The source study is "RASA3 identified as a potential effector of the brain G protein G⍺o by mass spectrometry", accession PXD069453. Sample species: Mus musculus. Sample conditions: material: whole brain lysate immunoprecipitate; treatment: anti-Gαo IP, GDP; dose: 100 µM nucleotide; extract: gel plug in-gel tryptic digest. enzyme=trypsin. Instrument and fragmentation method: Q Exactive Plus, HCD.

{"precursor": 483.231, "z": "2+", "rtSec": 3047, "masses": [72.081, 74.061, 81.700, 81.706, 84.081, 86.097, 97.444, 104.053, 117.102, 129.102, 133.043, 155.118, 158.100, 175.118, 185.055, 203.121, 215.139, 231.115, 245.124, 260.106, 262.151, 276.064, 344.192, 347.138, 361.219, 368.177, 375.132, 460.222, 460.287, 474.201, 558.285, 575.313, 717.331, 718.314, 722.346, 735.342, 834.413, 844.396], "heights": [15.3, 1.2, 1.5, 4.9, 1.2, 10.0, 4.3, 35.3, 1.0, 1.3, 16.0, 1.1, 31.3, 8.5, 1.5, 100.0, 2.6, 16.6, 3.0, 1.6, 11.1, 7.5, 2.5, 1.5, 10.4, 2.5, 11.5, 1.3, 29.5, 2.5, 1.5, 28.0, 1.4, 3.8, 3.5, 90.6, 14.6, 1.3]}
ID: MVC[Carbamidomethyl]DVVSR
Posterior probability: 99%
Modifications: carbamidomethylation on C3
Monoisotopic mass: 964.4470 Da
Explained intensity: 86%
Species: Mus musculus
Precursor neutral mass: 964.447 Da
Marked peaks: [(175.118, "y1"), (262.151, "y2"), (361.219, "y3"), (460.287, "y4"), (575.313, "y5"), (735.342, "y6"), (368.177, "y6(2+)"), (834.413, "y7"), (231.115, "b2"), (245.124, "y2-17"), (344.192, "y3-17"), (558.285, "y5-17"), (717.331, "y6-18"), (718.314, "y6-17"), (203.121, "a2"), (260.106, "int VC[Carbamidomethyl]"), (276.064, "int C[Carbamidomethyl]D"), (375.132, "int VC[Carbamidomethyl]D"), (474.201, "int VC[Carbamidomethyl]DV"), (72.081, "immonium V"), (104.053, "immonium M"), (133.043, "immonium C(cam)")]